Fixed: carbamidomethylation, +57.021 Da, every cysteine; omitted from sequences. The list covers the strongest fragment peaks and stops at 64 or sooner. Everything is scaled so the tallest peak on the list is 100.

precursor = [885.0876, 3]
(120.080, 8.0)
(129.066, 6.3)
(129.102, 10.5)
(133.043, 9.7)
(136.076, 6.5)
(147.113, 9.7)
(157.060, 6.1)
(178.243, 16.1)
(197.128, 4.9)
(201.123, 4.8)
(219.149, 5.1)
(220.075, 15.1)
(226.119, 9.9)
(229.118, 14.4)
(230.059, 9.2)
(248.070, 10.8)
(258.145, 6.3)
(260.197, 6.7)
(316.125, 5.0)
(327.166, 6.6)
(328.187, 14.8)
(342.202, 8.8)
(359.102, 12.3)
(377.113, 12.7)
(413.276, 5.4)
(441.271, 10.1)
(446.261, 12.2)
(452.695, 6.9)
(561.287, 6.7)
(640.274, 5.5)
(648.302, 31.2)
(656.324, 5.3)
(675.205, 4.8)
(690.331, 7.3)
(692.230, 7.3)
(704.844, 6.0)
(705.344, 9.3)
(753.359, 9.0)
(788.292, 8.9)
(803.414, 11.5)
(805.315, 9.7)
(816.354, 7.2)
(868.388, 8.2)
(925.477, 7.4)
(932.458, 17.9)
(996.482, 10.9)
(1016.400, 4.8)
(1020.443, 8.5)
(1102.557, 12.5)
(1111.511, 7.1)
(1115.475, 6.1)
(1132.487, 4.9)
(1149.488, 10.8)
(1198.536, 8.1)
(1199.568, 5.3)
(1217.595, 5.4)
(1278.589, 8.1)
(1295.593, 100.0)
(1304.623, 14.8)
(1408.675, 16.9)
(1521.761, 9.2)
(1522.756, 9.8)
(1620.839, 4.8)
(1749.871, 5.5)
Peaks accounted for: 120.080: Imm-F | 129.102: y1-H2O | 133.043: a1 | 147.113: y1 | 201.123: internal-VE-CO | 220.075: a2 | 229.118: internal-VE | 230.059: b2-H2O | 248.070: b2 | 258.145: y2-H2O | 316.125: internal-SNN | 328.187: internal-VEV | 342.202: internal-IVE | 359.102: b3-H2O | 377.113: b3 | 441.271: internal-IVEV | 640.274: y5 | 648.302: y11(2+) | 656.324: internal-PSDKDL | 675.205: b6-NH3 | 692.230: b6 | 704.844: y12(2+) | 705.344: y12(2+) 13C | 753.359: y6 | 788.292: b7-NH3 | 805.315: b7 | 868.388: y7 | 996.482: y8 | 1016.400: b9-NH3 | 1111.511: y9 | 1115.475: b10-NH3 | 1132.487: b10 | 1198.536: y10 | 1295.593: y11 | 1408.675: y12 | 1521.761: y13 | 1522.756: y13 13C | 1620.839: y14 | 1749.871: y15
Rank 1: CSESNNIVEVIIPSDKDLCGFEK, probability 99%
Calculated monoisotopic mass: 2652.2411 Da
Intensity explained: 68%
Bond coverage: 16 of 22
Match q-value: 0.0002
Source protein: DNA topoisomerase II (CTI16_01400, A0A2G8I2W5)
Taxon: Prevotella intermedia
Observed mass: 2652.241 Da
Order not fixed by the main ion series: C1-S2, S4-N6, C19-E22

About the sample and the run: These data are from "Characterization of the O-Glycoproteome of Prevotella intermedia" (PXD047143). Sampled organism(s): Prevotella intermedia ATCC 25611 = DSM 20706. The sample: strain: ATCC 25611. Protease for the digest: trypsin. Spectra from Orbitrap Fusion Lumos, fragmentation method HCD.